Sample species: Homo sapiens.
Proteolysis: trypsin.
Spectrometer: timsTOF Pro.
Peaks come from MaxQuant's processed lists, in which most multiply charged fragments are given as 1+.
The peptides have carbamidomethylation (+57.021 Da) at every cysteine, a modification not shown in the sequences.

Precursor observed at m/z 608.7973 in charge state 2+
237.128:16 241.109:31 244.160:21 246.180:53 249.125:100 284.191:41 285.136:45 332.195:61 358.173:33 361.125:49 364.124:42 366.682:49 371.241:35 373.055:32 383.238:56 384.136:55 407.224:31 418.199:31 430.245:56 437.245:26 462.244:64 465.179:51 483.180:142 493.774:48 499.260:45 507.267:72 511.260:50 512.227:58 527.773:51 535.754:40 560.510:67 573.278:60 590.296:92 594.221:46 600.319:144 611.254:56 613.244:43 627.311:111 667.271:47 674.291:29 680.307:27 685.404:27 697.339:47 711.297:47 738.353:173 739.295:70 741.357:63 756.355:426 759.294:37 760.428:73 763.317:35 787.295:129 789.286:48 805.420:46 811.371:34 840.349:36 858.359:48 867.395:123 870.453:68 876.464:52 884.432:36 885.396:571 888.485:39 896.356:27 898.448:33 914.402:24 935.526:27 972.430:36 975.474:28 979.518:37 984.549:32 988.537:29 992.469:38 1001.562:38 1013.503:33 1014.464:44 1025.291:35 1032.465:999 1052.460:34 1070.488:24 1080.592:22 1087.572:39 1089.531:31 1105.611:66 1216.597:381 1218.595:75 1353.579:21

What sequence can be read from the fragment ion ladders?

In neutral form, the 2+ precursor at m/z 608.7973 has a mass of 1215.580 Da.

y ions read from the C-terminal end; the starting point is water plus a proton (19.018):
y2 246.180: +227.162 = a gap consistent with K + V
y3 383.238: +137.058 = H
y5 627.311: +244.073 = a gap consistent with D + E, or M(+15.99) + P
y6 756.355: +129.044 = E
y7 885.396: +129.041 = E
y8 1032.465: +147.069 = F
Interval from the last y ion to the full peptide (MH+): 184.12 = a gap consistent with A + L/I

The b ladder begins at 1.007 (a proton) and is read from the N-terminus:
b? 332.195: +331.188 = unidentified residues
b? 1070.488: +738.293 = unidentified residues
Last b ion to whole peptide (MH+, less water): 128.09 = K

b 1070.488 plus y 246.180 differs from the neutral mass plus two protons by 99.07 = V

What the steps support is (184.12 Da)FEE(244.073 Da)HVK; they leave the rest open.

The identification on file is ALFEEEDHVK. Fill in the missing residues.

184.12 Da is AL, whose residues add up to 184.121.
244.073 Da is ED, whose residues add up to 244.070.
The peptide's calculated mass is 1215.577 Da.

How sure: high, 99%
Assigned peaks: 246.180 y2+ +VK | 383.238 y3+ +H | 627.311 y5+ +ED | 756.355 y6+ +E | 885.396 y7+ +E | 1032.465 y8+ +F | 573.278 y9++ +L | 332.195 b3+ +ALF | 1070.488 b9+ | 867.395 y7-H2O+ | 1014.464 y8-H2O+ | 1052.460 b9-H2O+